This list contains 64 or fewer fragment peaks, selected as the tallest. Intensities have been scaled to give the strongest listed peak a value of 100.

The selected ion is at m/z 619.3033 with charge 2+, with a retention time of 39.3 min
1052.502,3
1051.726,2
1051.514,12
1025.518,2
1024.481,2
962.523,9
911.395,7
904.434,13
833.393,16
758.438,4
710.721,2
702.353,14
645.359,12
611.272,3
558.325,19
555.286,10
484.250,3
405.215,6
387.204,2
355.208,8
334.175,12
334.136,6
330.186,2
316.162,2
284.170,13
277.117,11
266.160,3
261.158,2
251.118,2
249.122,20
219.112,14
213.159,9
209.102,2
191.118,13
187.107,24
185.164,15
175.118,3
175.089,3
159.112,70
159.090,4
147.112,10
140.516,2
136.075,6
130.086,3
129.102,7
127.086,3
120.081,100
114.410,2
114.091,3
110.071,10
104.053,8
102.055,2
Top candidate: SVFAMFAEAHK (confidence 99%)
Modified residues: none
Elemental formula: C57H84N14O15S
Error: -3.3 ppm
Explained intensity: 69%
Bond coverage: 9 of 10
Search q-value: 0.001
Residues whose order the peaks leave open: S1-V2
Explained peaks: 147.11 [y1], 284.17 [y2], 355.21 [y3], 484.25 [y4], 555.29 [y5], 702.35 [y6], 833.39 [y7], 904.43 [y8], 187.11 [b2], 334.18 [b3], 405.22 [b4], 129.10 [y1-H2O], 130.09 [y1-NH3], 266.16 [y2-H2O], 316.16 [b3-H2O], 387.20 [b4-H2O], 159.11 [a2], 191.12 [int. FA-CO], 209.10 [int. AH], 219.11 [int. FA], 102.06 [imm E], 104.05 [imm M], 110.07 [imm H], 120.08 [imm F]

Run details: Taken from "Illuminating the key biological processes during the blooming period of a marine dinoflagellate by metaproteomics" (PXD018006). The origin of the sample is Prorocentrum donghaiense. Enzymatic digestion was performed using trypsin. Spectra were acquired by HCD fragmentation; the instrument was Q Exactive HF.